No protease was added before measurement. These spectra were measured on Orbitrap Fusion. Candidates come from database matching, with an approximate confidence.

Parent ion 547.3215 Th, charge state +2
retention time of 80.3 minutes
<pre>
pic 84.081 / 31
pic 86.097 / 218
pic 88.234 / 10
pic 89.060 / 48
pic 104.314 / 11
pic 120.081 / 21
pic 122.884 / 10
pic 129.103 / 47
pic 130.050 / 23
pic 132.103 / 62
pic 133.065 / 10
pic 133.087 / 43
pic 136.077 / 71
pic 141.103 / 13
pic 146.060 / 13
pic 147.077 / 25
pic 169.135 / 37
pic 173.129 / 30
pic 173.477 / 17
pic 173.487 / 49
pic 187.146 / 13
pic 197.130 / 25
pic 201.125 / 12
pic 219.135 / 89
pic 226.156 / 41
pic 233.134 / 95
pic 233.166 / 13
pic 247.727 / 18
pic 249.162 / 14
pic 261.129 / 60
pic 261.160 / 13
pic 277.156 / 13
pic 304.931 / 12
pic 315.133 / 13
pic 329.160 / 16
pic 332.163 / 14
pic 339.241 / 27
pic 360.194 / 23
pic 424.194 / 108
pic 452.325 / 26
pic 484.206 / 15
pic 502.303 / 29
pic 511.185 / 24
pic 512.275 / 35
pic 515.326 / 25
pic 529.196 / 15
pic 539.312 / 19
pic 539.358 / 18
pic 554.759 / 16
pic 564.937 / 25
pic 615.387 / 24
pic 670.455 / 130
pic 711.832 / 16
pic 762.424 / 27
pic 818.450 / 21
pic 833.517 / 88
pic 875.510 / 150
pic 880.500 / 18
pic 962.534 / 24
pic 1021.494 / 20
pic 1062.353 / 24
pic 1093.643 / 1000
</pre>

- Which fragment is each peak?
  y1 +L at 132.103; y2 +S at 219.135; y6 at 670.455; y7 +Y at 833.517; b2 +M(ox)L at 261.129; b3 +Y at 424.194; b6 +PKL at 762.424; b7 +I at 875.510; y2-H2O at 201.125; b2-CH4SO at 197.130; b3-CH4SO at 360.194; a2 at 233.134; precursor-CH4SO(2+) at 515.326; precursor at 1093.643; internal PKL at 339.241; internal PKLI at 452.325; internal LYPK at 502.303; internal PKLIS at 539.358; imm K-NH3 at 84.081; imm L/I at 86.097; imm Y at 136.077

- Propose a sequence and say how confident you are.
  M(ox)LYPKLISL (99%)

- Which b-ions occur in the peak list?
  b2, b3, b6 and b7.

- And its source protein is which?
  Cytosolic carboxypeptidase-like protein 5 (AGBL5, Q8NDL9), residues 459 to 467.

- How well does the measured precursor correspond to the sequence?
  Taking 547.3199 as the calculated m/z, the error equals +2.9 ppm.